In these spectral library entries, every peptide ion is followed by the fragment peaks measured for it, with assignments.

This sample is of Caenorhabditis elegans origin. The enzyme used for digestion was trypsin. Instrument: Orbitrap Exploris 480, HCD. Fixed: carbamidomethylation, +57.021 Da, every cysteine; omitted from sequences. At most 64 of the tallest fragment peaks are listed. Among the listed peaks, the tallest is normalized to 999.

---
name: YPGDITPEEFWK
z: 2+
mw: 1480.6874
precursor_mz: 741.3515
productMz: [120.080,129.102,130.085,136.075,147.112,155.081,157.133,159.091,161.237,162.452,185.127,233.127,261.121,270.107,298.211,333.191,355.198,358.148,383.191,414.573,433.173,484.239,513.251,590.729,659.812,835.395,836.409,906.926,907.409,920.435,936.438,1026.536,1049.522,1079.507,1164.548,1221.569,1318.627]
height: [370,472,158,593,349,148,351,426,130,131,538,435,213,685,206,339,290,133,327,146,276,195,142,167,890,999,388,157,212,204,698,175,299,150,194,672,242]
ion: ["imm F","y(1)-H2O","y(1)-NH3","imm Y","y(1)","internal PG",null,"imm W",null,null,null,"a(2)","b(2)","internal PGD",null,"y(2)",null,null,"internal PGDI",null,"b(4)","internal PGDIT",null,null,"y(11)^2+","y(6)",null,null,null,null,"y(7)",null,"y(8)",null,"y(9)","y(10)","y(11)"]
Probability correct: 0.99

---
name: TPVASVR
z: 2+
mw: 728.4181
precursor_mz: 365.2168
productMz: [127.086,143.117,153.101,155.081,158.091,169.132,171.112,171.130,175.118,181.097,197.128,199.106,199.128,240.132,257.159,268.165,274.186,280.165,298.173,314.691,334.197,344.191,356.209,361.218,414.244,415.226,432.254,514.298,531.322,532.231,541.306,628.373]
height: [34,13,59,50,22,360,360,17,107,28,185,201,13,16,22,23,17,25,54,961,17,19,60,159,15,13,999,18,897,16,22,228]
ion: [null,null,null,null,"y(1)-NH3","internal PV-CO","a(2)",null,"y(1)","b(2)-H2O","internal PV","b(2)",null,null,"y(2)-NH3","internal PVA","y(2)","b(3)-H2O","b(3)","y(6)^2+",null,"y(3)-NH3","precursor-H2O^2+","y(3)","y(4)-H2O","y(4)-NH3","y(4)","y(5)-NH3","y(5)",null,null,"y(6)"]
Probability correct: 0.99

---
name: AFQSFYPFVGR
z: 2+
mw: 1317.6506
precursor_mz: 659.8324
productMz: [120.080,120.091,129.102,136.075,147.064,147.112,159.091,166.245,169.099,175.118,185.165,187.144,191.117,198.087,201.124,215.138,216.098,219.112,232.140,233.164,243.133,253.034,261.159,276.133,285.155,306.157,316.186,347.171,360.228,363.166,402.130,416.192,417.190,418.753,440.284,530.312,541.771,575.326,605.325,702.416,703.432,738.389,836.495,847.465,885.456,907.541,945.550,960.542,972.488,1004.594,1059.613,1074.605,1083.524,1100.544,1101.570,1105.618]
height: [713,85,144,269,52,115,116,58,65,163,59,154,608,116,70,423,64,279,201,150,217,47,134,119,52,70,89,147,106,57,55,101,67,203,181,86,319,999,113,128,189,638,190,152,453,73,59,140,945,232,113,120,194,310,95,67]
ion: ["imm F",null,null,"imm Y",null,null,null,null,null,"y(1)",null,null,"a(2)","internal QS-H2O",null,null,"internal QS","b(2)","y(2)",null,null,null,null,"internal FQ",null,null,null,"b(3)",null,"internal FQS",null,"b(4)-H2O",null,null,null,null,"y(9)-H2O^2+","y(5)",null,null,null,"y(6)",null,null,"y(7)",null,null,null,"y(8)",null,null,null,"y(9)-NH3","y(9)",null,null]
Probability correct: 0.99

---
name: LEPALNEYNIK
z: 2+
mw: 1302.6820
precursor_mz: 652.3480
productMz: [120.080,129.102,130.086,136.075,141.101,147.112,157.133,159.112,169.096,175.118,185.091,187.107,197.128,201.122,203.102,215.138,215.164,226.118,229.117,231.095,243.133,244.090,258.146,260.195,282.180,365.218,368.228,374.239,396.226,407.155,471.267,522.279,522.773,525.264,531.281,537.295,538.308,541.811,542.817,578.293,587.334,634.285,642.849,643.343,644.304,666.339,688.320,689.348,763.346,764.376,776.410,780.385,785.343,791.359,802.369,847.444,893.465,915.454,918.480,964.505,1044.535,1061.557,1061.838,1078.509]
height: [76,115,67,48,207,126,35,46,385,85,21,56,21,24,24,472,25,27,29,34,284,37,52,41,87,25,25,42,35,22,50,25,35,54,999,100,22,29,73,23,35,31,65,66,21,96,42,26,25,25,48,291,35,25,72,43,385,61,46,256,46,523,32,23]
ion: [null,"y(1)-H2O","y(1)-NH3","imm Y","internal PA-CO","y(1)",null,null,"internal PA",null,null,null,null,null,null,"a(2)",null,null,null,null,"b(2)","internal NE",null,"y(2)","internal PAL",null,null,"y(3)",null,"internal NEY",null,"y(9)-H2O^2+","y(9)-NH3^2+","internal PALNE","y(9)^2+","y(4)",null,null,null,null,null,null,null,"precursor-H2O^2+",null,"y(5)",null,null,null,null,null,"y(6)",null,null,null,null,"y(7)",null,null,"y(8)","y(9)-NH3","y(9)",null,null]
Probability correct: 0.99

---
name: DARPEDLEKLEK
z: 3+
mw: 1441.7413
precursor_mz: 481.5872
productMz: [120.080,129.101,130.085,147.112,155.117,159.076,175.118,187.071,201.123,215.138,219.115,225.643,229.117,240.134,252.105,258.144,268.164,276.155,281.159,290.164,296.159,300.154,303.213,312.665,325.684,341.143,343.170,361.170,365.180,367.679,380.232,383.192,389.238,411.185,434.212,443.243,450.279,455.211,461.214,475.583,475.916,476.243,517.332,543.240,569.265,575.292,579.327,584.299,600.262,605.259,628.364,628.841,646.376,648.827,650.360,654.783,684.291,700.414,701.408,721.329,759.463,797.373,801.357,926.414]
height: [255,537,253,289,94,126,243,68,63,61,110,156,439,79,100,111,370,76,299,114,673,173,165,127,315,62,127,108,525,56,177,101,150,999,93,263,281,85,375,80,87,60,171,105,171,57,192,96,77,86,62,61,210,134,140,167,611,72,54,93,54,133,99,197]
ion: [null,"y(1)-H2O","y(1)-NH3","y(1)",null,"a(2)",null,"b(2)",null,null,null,null,null,null,null,"y(2)-H2O",null,"y(2)",null,null,null,null,null,null,null,null,"b(3)",null,null,null,"y(6)^2+",null,"y(3)",null,null,"y(11)^3+",null,"internal PEDL",null,"precursor-H2O^3+","precursor-H2O^3+ isotope",null,"y(4)",null,"b(5)","b(10)-H2O^2+",null,"b(10)^2+",null,null,"y(5)-H2O","y(10)^2+","y(5)","b(11)^2+",null,null,"b(6)",null,null,null,"y(6)","b(7)",null,"b(8)"]
Probability correct: 0.99

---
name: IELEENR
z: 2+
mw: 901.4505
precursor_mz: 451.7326
productMz: [120.080,129.065,129.102,130.086,136.075,141.065,143.117,147.112,157.133,158.092,169.059,171.112,173.091,173.127,175.118,185.127,186.086,187.143,196.143,197.127,201.085,201.123,214.154,215.138,224.139,225.122,232.111,233.164,242.148,243.133,272.133,274.138,289.162,297.118,315.201,330.671,372.174,395.185,401.170,404.261,418.202,442.246,443.232,482.252,503.291,519.275,519.767,529.240,547.250,551.323,561.285,583.786,619.812,632.334,642.315,643.305,652.378,660.328,717.347,731.401,771.357,781.416,789.368,852.455]
height: [85,31,75,37,20,17,90,72,95,34,33,46,56,18,155,55,67,43,33,105,63,24,48,563,31,23,17,39,27,393,50,37,130,33,18,21,23,18,19,26,171,82,30,22,32,21,29,28,306,22,24,18,30,55,22,66,67,999,18,65,107,65,486,85]
ion: [null,null,null,null,null,null,null,null,null,"y(1)-NH3",null,null,null,null,"y(1)",null,null,null,null,null,null,null,null,"a(2)",null,"b(2)-H2O",null,null,null,"b(2)","y(2)-NH3",null,"y(2)",null,null,"y(5)^2+","internal ELE","y(6)^2+",null,null,"y(3)",null,null,null,null,null,null,"y(4)-H2O","y(4)",null,null,null,null,null,"y(5)-H2O","y(5)-NH3",null,"y(5)",null,null,"y(6)-H2O",null,"y(6)",null]
Probability correct: 0.99